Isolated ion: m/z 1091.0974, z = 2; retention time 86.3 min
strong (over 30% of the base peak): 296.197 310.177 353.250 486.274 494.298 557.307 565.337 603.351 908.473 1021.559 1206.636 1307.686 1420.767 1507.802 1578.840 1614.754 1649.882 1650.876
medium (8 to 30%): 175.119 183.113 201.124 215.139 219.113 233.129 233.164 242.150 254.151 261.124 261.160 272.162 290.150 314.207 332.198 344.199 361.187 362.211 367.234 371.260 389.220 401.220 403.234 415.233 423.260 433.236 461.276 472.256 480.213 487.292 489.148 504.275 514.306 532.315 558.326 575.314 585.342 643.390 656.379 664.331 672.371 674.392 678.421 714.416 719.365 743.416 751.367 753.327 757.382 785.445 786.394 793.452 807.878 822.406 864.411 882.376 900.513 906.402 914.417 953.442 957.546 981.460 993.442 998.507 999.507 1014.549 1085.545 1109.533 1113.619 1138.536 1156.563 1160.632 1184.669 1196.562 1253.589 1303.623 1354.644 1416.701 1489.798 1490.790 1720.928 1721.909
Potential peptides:
- VTLFAAASLTNALDDIAALYK | 0.99
Mods: none; Molecular formula: C100H161N23O31; Share of listed intensity explained: 56%; Bond coverage: 17 of 20; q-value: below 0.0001; Protein: Molybdate ABC transporter substrate-binding protein (modA, A0A6L9JIM4); Residues: 28-48; Residues whose order the peaks leave open: V1-T2, N11-A12, Y20-K21
Fragment assignments:
310.177	y2
423.260	y3
494.298	y4
565.337	y5
678.421	y6
793.452	y7
908.473	y8
1021.559	y9
1206.636	y11
1307.686	y12
1420.767	y13
1507.802	y14
1578.840	y15
1649.882	y16
1720.928	y17
201.124	b2
314.207	b3
461.276	b4
532.315	b5
603.351	b6
674.392	b7
1160.632	b12
1489.798	y14-H2O
183.113	b2-H2O
296.197	b3-H2O
514.306	b5-H2O
585.342	b6-H2O
656.379	b7-H2O
743.416	b8-H2O
957.546	b10-H2O
215.139	internal TL
219.113	internal FA
233.164	internal LF-CO
254.151	internal ASL-H2O
261.160	internal LF
272.162	internal ASL
290.150	internal FAA
332.198	internal LFA
344.199	internal TLF-H2O
361.187	internal FAAA
362.211	internal TLF
403.234	internal LFAA
1490.790	y14-H2O 13C
1650.876	y16 13C
1721.909	y17 13C

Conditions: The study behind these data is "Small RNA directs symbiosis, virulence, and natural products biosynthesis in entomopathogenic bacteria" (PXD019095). Sample source (organism): Photorhabdus laumondii. Cleaved with trypsin. The peptides were measured on Q Exactive.